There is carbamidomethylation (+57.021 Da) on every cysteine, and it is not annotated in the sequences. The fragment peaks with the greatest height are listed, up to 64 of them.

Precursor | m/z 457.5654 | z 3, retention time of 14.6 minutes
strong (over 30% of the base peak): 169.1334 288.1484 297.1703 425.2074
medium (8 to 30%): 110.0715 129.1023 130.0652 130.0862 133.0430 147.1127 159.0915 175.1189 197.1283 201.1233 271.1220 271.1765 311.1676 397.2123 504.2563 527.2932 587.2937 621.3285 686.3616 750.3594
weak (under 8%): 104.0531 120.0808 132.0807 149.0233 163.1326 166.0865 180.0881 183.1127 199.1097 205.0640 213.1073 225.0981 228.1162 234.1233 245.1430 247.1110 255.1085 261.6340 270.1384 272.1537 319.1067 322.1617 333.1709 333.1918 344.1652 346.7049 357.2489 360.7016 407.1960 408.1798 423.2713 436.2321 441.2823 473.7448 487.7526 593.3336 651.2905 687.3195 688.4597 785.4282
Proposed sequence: MRHPVVM(+15.99)GNWK (0.99)
Modified residues: oxidation on M7 | Calculated mass: 1369.6747 Da | Precursor error: -0.3 ppm | Protein's organism: Aliivibrio salmonicida | Residues the ladder does not order: M1-R2, G8-N9
Peak assignments: b3 425.2074, int. PV-28 169.1334, b2 288.1484, imm. W 159.0915, y1-18 129.1023, y6-64 686.3616, b2-17 271.1220, b5(2+) 311.1676, y1-17 130.0862, y1 147.1127, imm. H 110.0715, int. PV 197.1283, y5-64 587.2937, a3 397.2123, y6 750.3594, y4 504.2563, b5 621.3285, y5 651.2905, y2 333.1918, b3(2+) 213.1073, b4(2+) 261.6340, a5 593.3336, int. M(+15.99)G 205.0640, b3-17 408.1798, imm. M 104.0531, b2-18 270.1384, b6(2+) 360.7016, y7-64 785.4282, int. M(+15.99)GN 319.1067, y8(2+) 473.7448, b3-18 407.1960, prec-64(3+) 436.2321, int. VM(+15.99) 247.1110

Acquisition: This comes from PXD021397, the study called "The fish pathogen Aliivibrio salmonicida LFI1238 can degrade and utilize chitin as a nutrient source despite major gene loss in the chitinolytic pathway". Derived from Aliivibrio salmonicida LFI1238. Conditions of this sample: strain: LFI1238; medium: minimal medium with 1% beta-chitin as sole carbon source; time: mid-exponential phase. Cleaved with trypsin. Spectra were acquired by HCD fragmentation; the instrument was Q Exactive.